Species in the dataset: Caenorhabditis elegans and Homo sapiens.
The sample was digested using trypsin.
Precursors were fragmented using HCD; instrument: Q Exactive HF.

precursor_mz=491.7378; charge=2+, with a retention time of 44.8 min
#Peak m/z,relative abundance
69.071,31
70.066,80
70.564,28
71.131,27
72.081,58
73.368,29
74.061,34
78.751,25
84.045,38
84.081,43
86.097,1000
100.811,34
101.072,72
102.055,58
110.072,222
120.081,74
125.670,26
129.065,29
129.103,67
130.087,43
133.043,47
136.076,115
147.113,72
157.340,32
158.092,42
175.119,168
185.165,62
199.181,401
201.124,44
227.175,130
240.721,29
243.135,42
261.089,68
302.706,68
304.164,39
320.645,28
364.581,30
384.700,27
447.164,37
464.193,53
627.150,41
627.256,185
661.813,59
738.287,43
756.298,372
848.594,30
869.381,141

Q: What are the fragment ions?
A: y1 at 175.119, y2 at 304.164, y3 at 464.193, y4 at 627.256, y5 at 756.298, y6 at 869.381, b2 at 227.175, y1-NH3 at 158.092, y3-NH3 at 447.164, y5-H2O at 738.287, a2 at 199.181, LE internal at 243.135, Imm-E-H2O at 84.045, Imm-L/I at 86.097, Imm-E at 102.055, Imm-C(cam) at 133.043, Imm-Y at 136.076

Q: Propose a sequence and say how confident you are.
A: ILEYC[Carbamidomethyl]ER
Estimated confidence: confident
Runners-up: none found

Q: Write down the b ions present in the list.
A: b2.

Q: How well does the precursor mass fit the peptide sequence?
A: The error is +2.1 ppm, given a calculated m/z of 491.7368.

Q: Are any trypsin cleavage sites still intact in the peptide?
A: No, none.

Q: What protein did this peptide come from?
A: CaDmium Responsive (cdr-2, G5ECX9, Caenorhabditis elegans), residues 260 to 266; the same sequence is also encoded elsewhere (other genes: 2).